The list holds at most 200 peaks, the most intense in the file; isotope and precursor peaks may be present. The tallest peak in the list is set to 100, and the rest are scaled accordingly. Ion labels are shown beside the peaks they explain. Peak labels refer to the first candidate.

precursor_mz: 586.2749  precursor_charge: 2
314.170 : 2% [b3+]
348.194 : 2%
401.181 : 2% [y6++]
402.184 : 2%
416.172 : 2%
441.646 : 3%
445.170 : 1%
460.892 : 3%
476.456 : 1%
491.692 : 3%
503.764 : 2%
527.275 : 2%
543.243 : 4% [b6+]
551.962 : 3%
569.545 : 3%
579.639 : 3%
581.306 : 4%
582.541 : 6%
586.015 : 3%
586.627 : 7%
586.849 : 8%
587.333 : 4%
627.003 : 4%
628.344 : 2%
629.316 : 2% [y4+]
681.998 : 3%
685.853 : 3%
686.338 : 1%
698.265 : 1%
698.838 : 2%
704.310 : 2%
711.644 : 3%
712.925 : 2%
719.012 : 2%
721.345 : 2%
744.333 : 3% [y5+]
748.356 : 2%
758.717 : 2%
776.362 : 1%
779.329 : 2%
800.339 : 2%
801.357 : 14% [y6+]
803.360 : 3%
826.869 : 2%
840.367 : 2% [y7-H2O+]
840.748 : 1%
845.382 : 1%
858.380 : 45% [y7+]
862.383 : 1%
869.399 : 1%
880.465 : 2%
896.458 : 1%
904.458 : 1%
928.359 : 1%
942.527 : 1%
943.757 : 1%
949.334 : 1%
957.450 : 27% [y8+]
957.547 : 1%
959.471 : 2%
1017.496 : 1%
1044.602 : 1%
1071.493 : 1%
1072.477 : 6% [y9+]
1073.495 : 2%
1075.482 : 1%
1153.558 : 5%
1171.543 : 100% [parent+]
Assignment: VDVGGDK(hib)C(cam)VH
Match confidence: fairly high, 90%
Runners-up: none found
Calculated mass: 1170.5339 Da
Precursor error: +1.1 ppm
Protein: Cystatin-B (Cstb, Q62426)
Protein's organism: Mus musculus
Measured neutral mass: 1170.535 Da
Residues the ladder does not order: K7-H10

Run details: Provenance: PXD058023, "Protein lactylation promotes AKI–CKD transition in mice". The sample was obtained from Mus musculus. Conditions of this sample: material: kidney. Protease: trypsin. For these measurements the instrument was timsTOF Pro. Charge deconvolution was applied to those fragments whose charge was readable.